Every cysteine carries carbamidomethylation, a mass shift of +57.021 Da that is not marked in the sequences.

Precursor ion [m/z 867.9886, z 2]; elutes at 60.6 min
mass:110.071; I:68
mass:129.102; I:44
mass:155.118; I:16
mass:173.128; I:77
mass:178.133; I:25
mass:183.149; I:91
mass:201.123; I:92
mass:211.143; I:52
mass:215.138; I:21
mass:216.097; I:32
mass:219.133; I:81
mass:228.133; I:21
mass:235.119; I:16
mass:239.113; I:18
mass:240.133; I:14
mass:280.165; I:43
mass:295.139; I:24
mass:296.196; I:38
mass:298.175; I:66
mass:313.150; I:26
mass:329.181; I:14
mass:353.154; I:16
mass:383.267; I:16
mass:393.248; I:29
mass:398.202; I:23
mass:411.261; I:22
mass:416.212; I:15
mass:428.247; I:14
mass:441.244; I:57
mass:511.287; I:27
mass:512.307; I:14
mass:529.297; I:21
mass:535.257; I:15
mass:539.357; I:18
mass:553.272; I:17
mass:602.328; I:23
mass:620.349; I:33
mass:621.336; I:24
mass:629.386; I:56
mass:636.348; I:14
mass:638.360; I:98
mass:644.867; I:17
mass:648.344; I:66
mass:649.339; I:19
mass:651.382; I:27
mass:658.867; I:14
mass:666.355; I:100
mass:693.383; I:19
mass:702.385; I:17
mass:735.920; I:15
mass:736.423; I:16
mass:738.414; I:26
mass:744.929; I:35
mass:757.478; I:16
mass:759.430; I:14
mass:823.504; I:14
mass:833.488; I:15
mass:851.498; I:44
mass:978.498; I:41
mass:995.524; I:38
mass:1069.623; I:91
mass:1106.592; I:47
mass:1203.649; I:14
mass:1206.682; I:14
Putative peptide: LSINTHPSQKPLSITV
Chance of being right: 99%
Other candidates: none
Modified residues: none
Molecular formula: C77H131N21O24
Precursor error: -2.8 ppm
Backbone bonds with an ion: 10 of 15
Organism: Homo sapiens
Cleavage: one end was not made by the enzyme
Order taken from the database: L1-S2, I3-N4, P7-Q9, T15-V16
Peak annotations:
mass:110.071; I:68; assignment:imm H
mass:129.102; I:44; assignment:unknown
mass:155.118; I:16; assignment:unknown
mass:173.128; I:77; assignment:a2
mass:178.133; I:25; assignment:unknown
mass:183.149; I:91; assignment:internal PL-CO
mass:201.123; I:92; assignment:b2
mass:211.143; I:52; assignment:internal PL
mass:215.138; I:21; assignment:internal IT
mass:216.097; I:32; assignment:internal NT
mass:219.133; I:81; assignment:y2
mass:228.133; I:21; assignment:internal IN
mass:235.119; I:16; assignment:internal HP
mass:239.113; I:18; assignment:internal TH
mass:240.133; I:14; assignment:unknown
mass:280.165; I:43; assignment:internal PLS-H2O
mass:295.139; I:24; assignment:internal PSQ-H2O
mass:296.196; I:38; assignment:b3-H2O
mass:298.175; I:66; assignment:internal PLS
mass:313.150; I:26; assignment:internal PSQ
mass:329.181; I:14; assignment:internal INT
mass:353.154; I:16; assignment:internal NTH
mass:383.267; I:16; assignment:unknown
mass:393.248; I:29; assignment:unknown
mass:398.202; I:23; assignment:unknown
mass:411.261; I:22; assignment:internal PLSI
mass:416.212; I:15; assignment:internal SINT
mass:428.247; I:14; assignment:b4
mass:441.244; I:57; assignment:internal PSQK
mass:511.287; I:27; assignment:b5-H2O
mass:512.307; I:14; assignment:internal PLSIT
mass:529.297; I:21; assignment:b5
mass:535.257; I:15; assignment:unknown
mass:539.357; I:18; assignment:unknown
mass:553.272; I:17; assignment:unknown
mass:602.328; I:23; assignment:b11 2+
mass:620.349; I:33; assignment:unknown
mass:621.336; I:24; assignment:unknown
mass:629.386; I:56; assignment:y6
mass:636.348; I:14; assignment:unknown
mass:638.360; I:98; assignment:a6
mass:644.867; I:17; assignment:unknown
mass:648.344; I:66; assignment:b6-H2O
mass:649.339; I:19; assignment:unknown
mass:651.382; I:27; assignment:internal PSQKPL
mass:658.867; I:14; assignment:b12 2+
mass:666.355; I:100; assignment:b6
mass:693.383; I:19; assignment:b13-H2O 2+
mass:702.385; I:17; assignment:b13 2+
mass:735.920; I:15; assignment:unknown
mass:736.423; I:16; assignment:unknown
mass:738.414; I:26; assignment:unknown
mass:744.929; I:35; assignment:unknown
mass:757.478; I:16; assignment:y7
mass:759.430; I:14; assignment:unknown
mass:823.504; I:14; assignment:unknown
mass:833.488; I:15; assignment:unknown
mass:851.498; I:44; assignment:unknown
mass:978.498; I:41; assignment:b9
mass:995.524; I:38; assignment:unknown
mass:1069.623; I:91; assignment:y10
mass:1106.592; I:47; assignment:b10
mass:1203.649; I:14; assignment:b11
mass:1206.682; I:14; assignment:y11

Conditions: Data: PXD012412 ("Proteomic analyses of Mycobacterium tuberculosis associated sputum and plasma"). Organisms in this study: Mycobacterium tuberculosis and Homo sapiens. Proteomic survey of sputum and blood plasma from people with active tuberculosis, latent tuberculosis and healthy individuals, aiming to find biomarkers that distinguish infection outcomes. Recorded for this sample: extract: FASP tryptic digest. Digestion protease: trypsin. Acquisition details: instrument Q Exactive, fragmentation HCD.